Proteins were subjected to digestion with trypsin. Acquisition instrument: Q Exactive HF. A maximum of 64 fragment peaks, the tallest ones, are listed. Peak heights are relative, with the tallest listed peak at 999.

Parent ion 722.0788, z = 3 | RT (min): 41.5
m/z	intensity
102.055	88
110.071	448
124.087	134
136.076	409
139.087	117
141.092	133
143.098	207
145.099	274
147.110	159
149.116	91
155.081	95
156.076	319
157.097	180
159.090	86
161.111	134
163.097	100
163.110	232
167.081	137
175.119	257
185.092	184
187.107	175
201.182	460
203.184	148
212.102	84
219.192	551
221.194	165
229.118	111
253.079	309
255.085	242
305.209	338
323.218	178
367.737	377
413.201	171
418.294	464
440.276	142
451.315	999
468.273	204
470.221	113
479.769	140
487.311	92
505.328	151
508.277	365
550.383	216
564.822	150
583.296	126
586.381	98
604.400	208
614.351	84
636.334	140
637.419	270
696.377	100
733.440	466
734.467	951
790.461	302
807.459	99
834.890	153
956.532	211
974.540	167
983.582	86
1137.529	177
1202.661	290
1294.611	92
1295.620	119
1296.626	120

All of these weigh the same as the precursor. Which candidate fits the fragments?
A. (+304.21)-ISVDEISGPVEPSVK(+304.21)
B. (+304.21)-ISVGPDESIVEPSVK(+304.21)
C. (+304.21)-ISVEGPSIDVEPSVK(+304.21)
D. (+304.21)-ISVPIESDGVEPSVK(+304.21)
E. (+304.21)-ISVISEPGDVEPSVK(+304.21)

Pick C, (+304.21)-ISVEGPSIDVEPSVK(+304.21). b and y ions matched to peaks: 9 for A, 9 for B, 12 for C, 9 for D and 9 for E.

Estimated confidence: 99%
Assignments: y1 = 451.315, y2 = 550.383, y3 = 637.419, y4 = 734.467, y4^2 = 367.737, b1 = 418.294, b2 = 505.328, b3 = 604.400, b4 = 733.440, b5 = 790.461, b7 = 974.540, b9 = 1202.661, b2-18 = 487.311, b3-18 = 586.381, b7-18 = 956.532, PSID internal = 413.201, immonium E = 102.055, whole tag = 305.209